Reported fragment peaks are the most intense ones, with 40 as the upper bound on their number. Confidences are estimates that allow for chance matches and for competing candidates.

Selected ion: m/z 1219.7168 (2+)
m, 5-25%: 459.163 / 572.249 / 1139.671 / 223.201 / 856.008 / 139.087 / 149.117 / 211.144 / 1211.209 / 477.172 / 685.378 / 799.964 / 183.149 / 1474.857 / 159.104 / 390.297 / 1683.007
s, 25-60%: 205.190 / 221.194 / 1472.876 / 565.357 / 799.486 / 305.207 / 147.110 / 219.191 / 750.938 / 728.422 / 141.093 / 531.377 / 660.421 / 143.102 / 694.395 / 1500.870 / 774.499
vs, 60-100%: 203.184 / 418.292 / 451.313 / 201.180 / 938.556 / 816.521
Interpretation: [+304.2054]-LLERPPEFTLPLYNK[+304.2054], probability 0.99
Modifications: an iTRAQ 8-plex tag on the N-terminus and an iTRAQ 8-plex tag on K15
Explained intensity: 52%
Bonds covered: 10 of 14
Explained peaks: y1 +K[+304.2054] = 451.313; y2 +N = 565.357; y3 +Y = 728.422; y5 +PL = 938.556; b1 +[+304.2054]-L = 418.292; b2 +L = 531.377; b3 +E = 660.421; b4 +R = 816.521; b7 +PPE = 1139.671; b9++ +FT = 694.395; b10 +L = 1500.870; b10++ = 750.938; b12++ +PL = 856.008; b4-NH3 = 799.486; a1 = 390.297; a10 = 1472.876; precursor-NH3++ = 1211.209; int. LP-CO = 183.149; int. LP = 211.144

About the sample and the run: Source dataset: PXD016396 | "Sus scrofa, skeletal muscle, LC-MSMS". Biological source: Sus scrofa domesticus. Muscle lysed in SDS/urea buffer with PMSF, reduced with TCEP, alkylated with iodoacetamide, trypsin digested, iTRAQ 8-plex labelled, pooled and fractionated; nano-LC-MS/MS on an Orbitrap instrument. Sample details: run type: fraction series; strain: Duroc x Landrace x Large White crossbred; material: longissimus dorsi skeletal muscle; multiplexed diets: control (1.31% lysine), lysine deficiency (0.83% lysine), lysine rescue, pooled reference; fraction: 10. Peptides were produced with trypsin as the protease. Mass spectrometer Orbitrap Fusion, fragmentation HCD.